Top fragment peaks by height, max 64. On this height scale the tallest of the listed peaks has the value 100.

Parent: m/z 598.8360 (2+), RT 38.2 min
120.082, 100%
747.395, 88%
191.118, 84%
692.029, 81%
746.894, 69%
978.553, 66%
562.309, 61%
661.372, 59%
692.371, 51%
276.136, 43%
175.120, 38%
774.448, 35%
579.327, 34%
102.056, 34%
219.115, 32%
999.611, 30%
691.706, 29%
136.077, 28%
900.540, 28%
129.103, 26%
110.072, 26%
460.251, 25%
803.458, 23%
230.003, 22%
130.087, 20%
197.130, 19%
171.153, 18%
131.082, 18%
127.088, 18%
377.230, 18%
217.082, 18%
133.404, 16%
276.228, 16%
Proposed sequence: AFGFLVGQVMK [99%]
Mods: none
Calculated monoisotopic mass: 1195.6424 Da
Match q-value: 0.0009
Precursor neutral mass: 1195.657 Da
Fragment annotation: 120.082 is F immonium, 129.103 is y1-18, 130.087 is y1-17, 191.118 is a2, 219.115 is b2, 276.136 is b3, 377.230 is y3, 562.309 is y5, 661.372 is y6, 692.371 is b7, 774.448 is y7, 978.553 is y9

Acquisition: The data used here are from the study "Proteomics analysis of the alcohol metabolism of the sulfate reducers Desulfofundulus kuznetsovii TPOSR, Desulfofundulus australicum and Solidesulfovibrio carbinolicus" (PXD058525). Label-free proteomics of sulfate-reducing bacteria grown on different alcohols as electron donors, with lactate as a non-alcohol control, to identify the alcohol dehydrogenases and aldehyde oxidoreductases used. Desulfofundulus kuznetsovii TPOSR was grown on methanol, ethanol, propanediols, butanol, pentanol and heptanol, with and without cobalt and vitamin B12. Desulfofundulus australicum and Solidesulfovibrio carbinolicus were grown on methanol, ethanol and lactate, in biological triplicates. Sample conditions: material: cells; genotype: wild type; treatment: electron donor: methanol; dose: 20 mM; medium: sulfate basal medium with cobalt and vitamin B12; time: mid-exponential phase. Peptides were generated by digestion with trypsin. Acquired on Orbitrap Exploris 480 with HCD.